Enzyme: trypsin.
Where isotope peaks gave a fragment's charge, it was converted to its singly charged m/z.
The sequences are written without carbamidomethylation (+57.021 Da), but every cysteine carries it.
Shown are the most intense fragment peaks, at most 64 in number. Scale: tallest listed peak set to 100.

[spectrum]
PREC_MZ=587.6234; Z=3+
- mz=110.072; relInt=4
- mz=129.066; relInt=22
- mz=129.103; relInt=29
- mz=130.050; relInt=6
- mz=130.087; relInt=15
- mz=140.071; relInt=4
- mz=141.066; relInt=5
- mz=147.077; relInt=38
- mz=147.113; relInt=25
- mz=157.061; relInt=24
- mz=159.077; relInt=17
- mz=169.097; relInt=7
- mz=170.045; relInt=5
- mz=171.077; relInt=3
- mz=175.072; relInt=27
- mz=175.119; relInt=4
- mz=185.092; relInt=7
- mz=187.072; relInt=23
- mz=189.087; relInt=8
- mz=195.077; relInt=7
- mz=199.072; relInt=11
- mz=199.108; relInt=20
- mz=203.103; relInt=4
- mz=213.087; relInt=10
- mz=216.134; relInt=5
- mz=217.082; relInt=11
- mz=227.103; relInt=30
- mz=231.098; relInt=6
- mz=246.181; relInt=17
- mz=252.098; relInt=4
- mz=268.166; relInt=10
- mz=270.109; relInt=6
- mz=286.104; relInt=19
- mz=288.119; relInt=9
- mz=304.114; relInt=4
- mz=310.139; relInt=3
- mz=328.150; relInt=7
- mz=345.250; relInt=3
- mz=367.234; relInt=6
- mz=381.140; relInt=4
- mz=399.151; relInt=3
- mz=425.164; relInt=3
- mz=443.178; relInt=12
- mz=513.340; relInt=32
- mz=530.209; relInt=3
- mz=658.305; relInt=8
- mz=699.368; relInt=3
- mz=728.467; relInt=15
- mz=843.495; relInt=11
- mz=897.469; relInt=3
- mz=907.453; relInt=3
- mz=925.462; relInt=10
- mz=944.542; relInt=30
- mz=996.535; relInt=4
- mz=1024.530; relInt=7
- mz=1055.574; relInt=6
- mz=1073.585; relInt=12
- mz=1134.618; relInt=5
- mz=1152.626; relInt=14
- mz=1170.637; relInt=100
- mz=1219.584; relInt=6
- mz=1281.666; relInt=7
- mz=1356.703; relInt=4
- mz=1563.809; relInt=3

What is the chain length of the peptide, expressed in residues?
17 residues long.

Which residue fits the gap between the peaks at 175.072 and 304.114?
gap=129.042; residue=glutamate (E); residue mass=129.043

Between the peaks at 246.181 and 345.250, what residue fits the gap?
The difference is 99.069, which corresponds to valine (V), residue mass 99.068.

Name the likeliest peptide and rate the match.
SSETGEPETDSKPAVVK - near certain, 99%

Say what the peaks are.
1170.64,y11
147.08,a2
513.34,y5
944.54,y9
227.10,int(EP)
129.10,y1-H2O
175.07,b2
147.11,y1
157.06,b2-H2O
187.07,int(GE)
199.11,int(EP-CO)
286.10,b3-H2O
159.08,int(TG)
246.18,y2
728.47,y7
130.09,y1-NH3
1152.63,y11-H2O
1073.59,y10
443.18,int(PETD)
199.07,int(SE-H2O)
843.50,y8
217.08,int(SE)
213.09,int(ET-H2O)
268.17,int(PAV)
288.12,int(ETG)
658.31,int(PETDSK)
189.09,int(SE-CO)
328.15,int(PET)
169.10,int(PA)
1281.67,y12-H2O
1055.57,y10-H2O
231.10,int(ET)
367.23,int(PAVV)
270.11,int(ETG-H2O)
141.07,int(TG-H2O)
216.13,int(SK)
1356.70,y13
304.11,b3
203.10,int(ET-CO)
530.21,int(PETDS)
345.25,y3
310.14,int(PET-H2O)

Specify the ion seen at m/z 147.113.
Ion: y1. m/z: 147.113. Corresponds to the last residue (K), charge 1+.

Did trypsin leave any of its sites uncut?
None were missed.

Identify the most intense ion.
m/z 1170.637 is y11: the last 11 residues (PETDSKPAVVK), charge 1+.